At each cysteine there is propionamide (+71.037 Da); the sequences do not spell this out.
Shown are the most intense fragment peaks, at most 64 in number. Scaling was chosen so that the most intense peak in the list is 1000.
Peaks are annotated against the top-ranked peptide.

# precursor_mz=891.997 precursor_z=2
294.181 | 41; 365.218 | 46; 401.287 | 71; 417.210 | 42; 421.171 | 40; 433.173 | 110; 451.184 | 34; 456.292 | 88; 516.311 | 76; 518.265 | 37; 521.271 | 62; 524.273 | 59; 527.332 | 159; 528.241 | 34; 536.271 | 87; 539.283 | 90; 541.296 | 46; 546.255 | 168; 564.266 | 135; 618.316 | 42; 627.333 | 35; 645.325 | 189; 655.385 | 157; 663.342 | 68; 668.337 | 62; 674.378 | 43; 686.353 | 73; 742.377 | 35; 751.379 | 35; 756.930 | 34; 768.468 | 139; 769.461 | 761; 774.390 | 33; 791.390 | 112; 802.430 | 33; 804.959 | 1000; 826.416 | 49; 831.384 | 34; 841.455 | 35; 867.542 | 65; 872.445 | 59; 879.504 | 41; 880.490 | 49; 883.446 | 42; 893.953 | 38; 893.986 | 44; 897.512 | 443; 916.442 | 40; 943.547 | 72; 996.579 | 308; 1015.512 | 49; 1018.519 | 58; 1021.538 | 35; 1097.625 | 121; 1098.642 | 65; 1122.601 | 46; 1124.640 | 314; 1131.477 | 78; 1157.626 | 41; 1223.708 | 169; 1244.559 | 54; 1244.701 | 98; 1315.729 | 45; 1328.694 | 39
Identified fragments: {"y4": 456.292, "y5": 527.332, "y6": 655.385, "y7": 768.468, "y8": 867.542, "y9": 996.579, "y10": 1097.625, "y11": 1244.701, "y12": 1315.729, "y15^2": 804.959, "b6": 539.283, "b7": 686.353, "b9": 916.442, "b10": 1015.512, "b6-H2O": 521.271, "b7-H2O": 668.337, "PPV internal": 294.181, "PPVA internal": 365.218, "PVAFTE internal": 645.325}
Possible identities: {"SSPPVAFTEVLQAPAIR": "99%"}
Formula: C81H131N21O24
Matched intensity: 42%
Bond coverage: 10 of 16
Observed mass: 1781.979 Da

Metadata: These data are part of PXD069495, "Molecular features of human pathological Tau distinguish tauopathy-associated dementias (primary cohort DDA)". The sample comes from Homo sapiens. Conditions of this sample: material: cerebral cortex; clinical group: chronic traumatic encephalopathy; extract: sarkosyl-insoluble fraction. Peptides were generated by digestion with trypsin. Mass spectrometer: timsTOF Pro.